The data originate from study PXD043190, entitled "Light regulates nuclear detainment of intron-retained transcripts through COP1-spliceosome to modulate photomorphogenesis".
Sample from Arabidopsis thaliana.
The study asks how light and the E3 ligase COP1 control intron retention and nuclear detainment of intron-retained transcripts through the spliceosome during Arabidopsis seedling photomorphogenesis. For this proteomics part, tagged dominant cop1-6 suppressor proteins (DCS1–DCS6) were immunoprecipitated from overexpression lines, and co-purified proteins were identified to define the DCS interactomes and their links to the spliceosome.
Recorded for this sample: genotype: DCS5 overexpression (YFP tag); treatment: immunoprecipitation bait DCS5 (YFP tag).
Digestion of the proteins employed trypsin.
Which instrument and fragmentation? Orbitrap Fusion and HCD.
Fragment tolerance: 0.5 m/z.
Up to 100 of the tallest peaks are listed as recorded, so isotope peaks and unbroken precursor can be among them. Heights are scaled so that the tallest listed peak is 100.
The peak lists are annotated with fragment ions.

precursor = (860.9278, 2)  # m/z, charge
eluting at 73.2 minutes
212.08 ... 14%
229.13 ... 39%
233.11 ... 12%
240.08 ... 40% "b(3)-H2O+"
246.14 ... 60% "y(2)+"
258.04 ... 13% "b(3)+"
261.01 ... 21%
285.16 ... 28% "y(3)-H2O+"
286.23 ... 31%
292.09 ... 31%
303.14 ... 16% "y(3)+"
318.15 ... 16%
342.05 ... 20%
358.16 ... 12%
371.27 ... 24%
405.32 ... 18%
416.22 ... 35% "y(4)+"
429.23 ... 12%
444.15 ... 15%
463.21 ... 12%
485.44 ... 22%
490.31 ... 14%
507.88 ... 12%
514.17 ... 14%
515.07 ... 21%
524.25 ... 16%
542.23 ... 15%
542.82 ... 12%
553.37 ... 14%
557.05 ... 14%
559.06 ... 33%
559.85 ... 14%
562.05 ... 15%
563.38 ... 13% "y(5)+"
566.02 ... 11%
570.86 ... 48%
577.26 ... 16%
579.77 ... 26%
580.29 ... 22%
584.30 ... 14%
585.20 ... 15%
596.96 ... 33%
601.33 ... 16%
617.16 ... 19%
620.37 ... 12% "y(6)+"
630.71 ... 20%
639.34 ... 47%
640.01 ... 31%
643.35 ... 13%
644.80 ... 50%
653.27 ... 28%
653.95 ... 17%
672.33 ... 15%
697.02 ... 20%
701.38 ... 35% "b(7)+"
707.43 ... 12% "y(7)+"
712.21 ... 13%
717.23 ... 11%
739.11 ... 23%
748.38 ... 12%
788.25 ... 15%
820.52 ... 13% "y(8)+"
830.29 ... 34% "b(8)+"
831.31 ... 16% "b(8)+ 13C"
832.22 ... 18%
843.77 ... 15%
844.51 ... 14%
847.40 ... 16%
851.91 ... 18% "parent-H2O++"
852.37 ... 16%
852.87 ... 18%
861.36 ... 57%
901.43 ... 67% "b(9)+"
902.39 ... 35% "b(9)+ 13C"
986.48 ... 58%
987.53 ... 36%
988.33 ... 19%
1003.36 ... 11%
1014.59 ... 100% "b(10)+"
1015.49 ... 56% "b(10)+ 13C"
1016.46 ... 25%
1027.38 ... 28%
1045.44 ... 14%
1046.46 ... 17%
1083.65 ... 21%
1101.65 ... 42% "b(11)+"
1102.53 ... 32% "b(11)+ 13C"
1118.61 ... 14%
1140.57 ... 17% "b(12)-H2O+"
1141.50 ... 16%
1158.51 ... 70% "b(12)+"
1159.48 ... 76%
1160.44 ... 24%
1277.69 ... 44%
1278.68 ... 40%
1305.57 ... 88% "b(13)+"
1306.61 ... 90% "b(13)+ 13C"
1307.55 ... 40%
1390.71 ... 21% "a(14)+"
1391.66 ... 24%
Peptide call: IGSGDRDEALSGFLGNL
Probability correct: 0.99
Alternatives: nothing close
Modified residues: none
Chemical formula: C73H117N21O27
Theoretical neutral mass: 1719.8428 Da
Matched intensity: 36%
Bond coverage: 10 of 16
Neutral mass: 1719.841 Da
Cleavage: one end was not made by the enzyme
Order not fixed by the main ion series: I1-S3, G4-D7, N16-L17